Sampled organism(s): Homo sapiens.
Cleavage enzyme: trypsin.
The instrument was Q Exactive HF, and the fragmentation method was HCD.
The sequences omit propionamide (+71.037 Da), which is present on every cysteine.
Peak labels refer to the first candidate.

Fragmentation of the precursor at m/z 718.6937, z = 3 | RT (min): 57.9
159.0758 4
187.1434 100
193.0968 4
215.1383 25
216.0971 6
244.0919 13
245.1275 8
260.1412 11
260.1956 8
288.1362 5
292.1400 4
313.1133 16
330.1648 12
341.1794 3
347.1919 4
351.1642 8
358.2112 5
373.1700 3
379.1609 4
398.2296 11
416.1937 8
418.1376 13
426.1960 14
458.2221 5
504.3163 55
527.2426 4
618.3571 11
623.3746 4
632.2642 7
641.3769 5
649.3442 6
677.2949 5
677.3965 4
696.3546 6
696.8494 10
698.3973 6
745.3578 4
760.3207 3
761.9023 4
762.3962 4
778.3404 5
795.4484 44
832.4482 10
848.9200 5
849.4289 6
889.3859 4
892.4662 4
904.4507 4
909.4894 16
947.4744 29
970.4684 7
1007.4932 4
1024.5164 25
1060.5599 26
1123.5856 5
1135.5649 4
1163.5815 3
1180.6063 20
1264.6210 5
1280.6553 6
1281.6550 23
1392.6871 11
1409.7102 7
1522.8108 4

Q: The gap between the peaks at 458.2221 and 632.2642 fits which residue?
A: A gap of 174.0421 fits cysteine (C) with propionamide, residue mass 174.0463.

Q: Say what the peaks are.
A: [(260.1956, "y2 +IK"), (504.3163, "y4 +PF"), (641.3769, "y5 +H"), (698.3973, "y6 +G"), (795.4484, "y7 +P"), (398.2296, "y7(2+)"), (909.4894, "y8 +N"), (1024.5164, "y9 +D"), (1123.5856, "y10 +V"), (1180.6063, "y11 +G"), (1281.6550, "y12 +T"), (1409.7102, "y13 +Q"), (1522.8108, "y14 +I"), (761.9023, "y14(2+)"), (848.9200, "y15(2+) +C"), (970.4684, "y17(2+) +DQ"), (215.1383, "b2 +TL"), (330.1648, "b3 +D"), (458.2221, "b4 +Q"), (632.2642, "b5 +C"), (745.3578, "b6 +I"), (892.4662, "y8-17"), (1007.4932, "y9-17"), (1163.5815, "y11-17"), (1264.6210, "y12-17"), (1392.6871, "y13-17"), (696.3546, "y13-18(2+)"), (696.8494, "y13-17(2+)"), (187.1434, "a2"), (159.0758, "internal-TG"), (216.0971, "internal-DQ-28"), (244.0919, "internal-DQ"), (245.1275, "internal-PF"), (260.1412, "internal-CI-28"), (288.1362, "internal-CI"), (292.1400, "internal-PGH"), (358.2112, "internal-PFI"), (373.1700, "internal-TGVD"), (416.1937, "internal-QCI"), (418.1376, "internal-DQC"), (426.1960, "internal-VDNP"), (649.3442, "internal-PGHPFI"), (849.4289, "y15(2+) isotope")]

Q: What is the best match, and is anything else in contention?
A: TLDQCIQTGVDNPGHPFIK
P(correct): 0.99
Could also be: nothing close

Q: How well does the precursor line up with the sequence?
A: Compared with the calculated m/z (718.6931), the error amounts to +0.8 ppm.

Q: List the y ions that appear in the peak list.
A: y2, y4, y5, y6, y7, y8, y9, y10, y11, y12, y13, y14, y15 and y17.

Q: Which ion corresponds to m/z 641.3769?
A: You are looking at y5 at m/z 641.3769, which corresponds to the last 5 residues (HPFIK), charge 1+.

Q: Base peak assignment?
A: Peak m/z 187.1434 -> a2: the first 2 residues (TL), charge 1+, minus CO.